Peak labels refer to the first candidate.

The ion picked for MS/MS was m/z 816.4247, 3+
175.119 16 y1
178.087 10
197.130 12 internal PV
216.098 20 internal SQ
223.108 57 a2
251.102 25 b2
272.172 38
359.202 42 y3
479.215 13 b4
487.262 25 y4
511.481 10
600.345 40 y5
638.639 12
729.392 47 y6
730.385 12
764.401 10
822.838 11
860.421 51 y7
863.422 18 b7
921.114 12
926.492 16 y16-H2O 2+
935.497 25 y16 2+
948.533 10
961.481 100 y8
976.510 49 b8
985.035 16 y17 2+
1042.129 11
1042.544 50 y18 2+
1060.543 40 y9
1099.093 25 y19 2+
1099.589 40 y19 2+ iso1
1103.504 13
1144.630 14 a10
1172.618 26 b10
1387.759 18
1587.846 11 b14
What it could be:
1) SYIDVERIPVSQVTMEIQPSR: 99%
PTMs: none
Elemental formula: C106H175N29O35S
Monoisotopic mass: 2446.2526 Da
Matched intensity: 82%
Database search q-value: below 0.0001
Protein: Fc receptor-like S, scavenger receptor (Fcrl2, Q91YK7)
Protein's organism: Mus musculus
Order taken from the database: S1-Y2, E6-R7, P9-V10, S11-Q12, P19-S20

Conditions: The sample was prepared from Mus musculus. The proteins underwent trypsin digestion. MS/MS on Orbitrap Exploris 480, fragmentation by HCD.